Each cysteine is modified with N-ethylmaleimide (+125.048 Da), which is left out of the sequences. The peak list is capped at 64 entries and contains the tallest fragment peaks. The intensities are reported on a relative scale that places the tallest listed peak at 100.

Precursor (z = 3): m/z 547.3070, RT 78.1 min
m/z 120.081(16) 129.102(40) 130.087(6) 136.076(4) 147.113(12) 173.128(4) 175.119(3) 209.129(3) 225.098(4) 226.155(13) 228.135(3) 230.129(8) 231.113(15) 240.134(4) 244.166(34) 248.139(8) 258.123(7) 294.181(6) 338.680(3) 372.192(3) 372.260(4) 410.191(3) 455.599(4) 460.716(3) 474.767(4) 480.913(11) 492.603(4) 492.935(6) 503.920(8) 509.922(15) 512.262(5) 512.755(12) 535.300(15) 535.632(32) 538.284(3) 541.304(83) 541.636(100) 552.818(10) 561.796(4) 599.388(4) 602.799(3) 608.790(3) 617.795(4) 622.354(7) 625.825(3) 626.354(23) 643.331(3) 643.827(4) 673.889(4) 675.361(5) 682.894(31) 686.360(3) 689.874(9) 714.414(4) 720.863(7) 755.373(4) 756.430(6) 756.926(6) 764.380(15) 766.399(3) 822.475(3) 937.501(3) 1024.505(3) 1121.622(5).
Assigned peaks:
m/z 147.113: y1 +K
m/z 244.166: y2 +P
m/z 372.260: y3 +K
m/z 599.388: y5 +VQ
m/z 714.414: y6 +D
m/z 474.767: y8²⁺ +PH
m/z 552.818: y9²⁺ +R
m/z 626.354: y10²⁺ +F
m/z 682.894: y11²⁺ +L
m/z 455.599: y11³⁺
m/z 756.430: y12²⁺ +F
m/z 129.102: y1-H2O
m/z 130.087: y1-NH3
m/z 226.155: y2-H2O
m/z 673.889: y11-H2O²⁺
m/z 258.123: b2-H2O
m/z 372.192: b3-NH3
m/z 675.361: b5-NH3
m/z 1024.505: b8-NH3
m/z 512.262: b8-H2O²⁺
m/z 512.755: b8-NH3²⁺
m/z 561.796: b9-H2O²⁺
m/z 625.825: b10-H2O²⁺
m/z 689.874: b11-H2O²⁺
m/z 248.139: a2
m/z 541.304: parent-H2O³⁺
m/z 541.636: parent-NH3³⁺
m/z 228.135: internal VQ
m/z 120.081: imm. F
m/z 756.926: y12²⁺ iso1
Call: QFLFRPHDVQKPK (prob. 99%)
Modified residues: none; Elemental formula: C77H118N22O18; Bond coverage: 10 of 12; Residues the ladder does not order: P6-H7, V9-Q10

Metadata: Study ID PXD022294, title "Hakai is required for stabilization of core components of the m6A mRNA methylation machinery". Species: Drosophila melanogaster. Experimental condition: strain: S2R+; material: cells; genotype: control knockdown (lacZ dsRNA). Proteins were subjected to digestion with trypsin. Mass spectrometer Q Exactive Plus, fragmentation HCD.